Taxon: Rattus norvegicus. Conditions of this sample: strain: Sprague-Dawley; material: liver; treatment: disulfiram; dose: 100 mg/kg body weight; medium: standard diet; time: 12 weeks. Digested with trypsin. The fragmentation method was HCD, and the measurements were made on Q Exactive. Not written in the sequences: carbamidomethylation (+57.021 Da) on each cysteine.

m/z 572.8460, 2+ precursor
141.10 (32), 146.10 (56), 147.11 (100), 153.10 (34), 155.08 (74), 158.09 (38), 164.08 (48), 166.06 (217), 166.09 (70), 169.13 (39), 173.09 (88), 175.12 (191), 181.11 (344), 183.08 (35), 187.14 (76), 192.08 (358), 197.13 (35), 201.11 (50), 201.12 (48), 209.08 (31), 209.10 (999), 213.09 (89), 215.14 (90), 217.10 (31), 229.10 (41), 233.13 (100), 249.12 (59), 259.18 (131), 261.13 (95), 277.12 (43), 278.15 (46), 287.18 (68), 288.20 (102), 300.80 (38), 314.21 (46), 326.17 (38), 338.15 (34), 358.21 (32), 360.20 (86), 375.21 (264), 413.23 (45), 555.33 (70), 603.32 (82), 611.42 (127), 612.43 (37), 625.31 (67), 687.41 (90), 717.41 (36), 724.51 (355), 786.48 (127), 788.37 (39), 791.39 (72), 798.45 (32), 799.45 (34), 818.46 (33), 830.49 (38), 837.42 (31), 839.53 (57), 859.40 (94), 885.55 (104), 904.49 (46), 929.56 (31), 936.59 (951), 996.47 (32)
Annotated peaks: 175.12 -> y1; 288.20 -> y2; 611.42 -> y5; 724.51 -> y6; 839.53 -> y7; 936.59 -> y8; 209.10 -> b2; 158.09 -> y1-NH3; 181.11 -> a2; 213.09 -> internal PD; 326.17 -> internal PDL
Best hit: AHPDLPILIR (99%)
Modified residues: none; Precursor mass error: +0.9 ppm; Share of listed intensity explained: 47%; Bond coverage: 6 of 9; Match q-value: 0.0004; From protein: NADH dehydrogenase [ubiquinone] 1 alpha subcomplex subunit 2 (Ndufa2, D3ZS58); Neutral mass: 1143.677 Da
Likely interfering peptide: M[Oxidation]LVVLLQGTR [z=2] - 261.13 -> b2; 360.20 -> b3; 687.41 -> y6; 786.48 -> y7; 885.55 -> y8